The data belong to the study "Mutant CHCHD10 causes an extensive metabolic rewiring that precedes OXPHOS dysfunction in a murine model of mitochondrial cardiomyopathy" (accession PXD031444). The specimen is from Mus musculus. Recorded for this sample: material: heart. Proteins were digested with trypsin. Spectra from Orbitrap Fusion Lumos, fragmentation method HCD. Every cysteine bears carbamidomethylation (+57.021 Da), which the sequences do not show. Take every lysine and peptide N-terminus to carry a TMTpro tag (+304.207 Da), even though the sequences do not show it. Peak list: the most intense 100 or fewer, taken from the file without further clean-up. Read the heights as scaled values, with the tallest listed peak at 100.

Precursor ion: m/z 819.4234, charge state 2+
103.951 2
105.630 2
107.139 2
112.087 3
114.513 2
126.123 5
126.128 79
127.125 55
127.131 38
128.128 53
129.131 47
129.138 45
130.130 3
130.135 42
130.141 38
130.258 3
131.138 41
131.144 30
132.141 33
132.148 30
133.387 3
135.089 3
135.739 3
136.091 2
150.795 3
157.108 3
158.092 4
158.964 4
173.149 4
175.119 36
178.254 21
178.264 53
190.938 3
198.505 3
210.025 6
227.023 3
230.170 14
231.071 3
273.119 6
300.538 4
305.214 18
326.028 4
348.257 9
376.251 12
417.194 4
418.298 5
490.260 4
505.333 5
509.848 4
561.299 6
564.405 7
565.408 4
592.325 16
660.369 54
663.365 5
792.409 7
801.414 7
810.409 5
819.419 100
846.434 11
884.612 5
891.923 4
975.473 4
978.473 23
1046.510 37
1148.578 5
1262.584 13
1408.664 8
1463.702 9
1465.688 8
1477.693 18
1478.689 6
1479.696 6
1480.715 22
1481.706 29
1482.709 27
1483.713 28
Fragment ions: 175.12 y1 +R, 490.26 y4 +SLN(deam), 561.30 y5 +A, 660.37 y6 +V, 846.43 y8 +AD, 975.47 y9 +E, 1046.51 y10 +A, 1262.58 y12 +TD, 376.25 b1 +A, 592.33 b3 +TD, 663.37 b4 +A, 792.41 b5 +E, 978.47 b7 +AD, 1148.58 b9 +VA, 1463.70 b12 +SLN(deam), 157.11 y1-H2O, 158.09 y1-NH3, 273.12 y2-NH3, 348.26 a1, 810.41 parent-H2O++, 819.42 parent++, 112.09 immonium R-NH3, 305.21 whole tag, 126.12 reporter, 126.13 reporter, 127.13 reporter, 127.13 reporter, 128.13 reporter, 129.13 reporter, 129.14 reporter, 130.13 reporter, 130.14 reporter, 130.14 reporter, 131.14 reporter, 131.14 reporter, 132.14 reporter, 132.15 reporter
Candidate: ATDAEADVASLN(deam)R
Posterior probability: 0.99
Other candidates: none
Formula: C61[13C]7H113N17[15N]2O27
Residues whose order the peaks leave open: T2-D3, A6-D7, S10-N12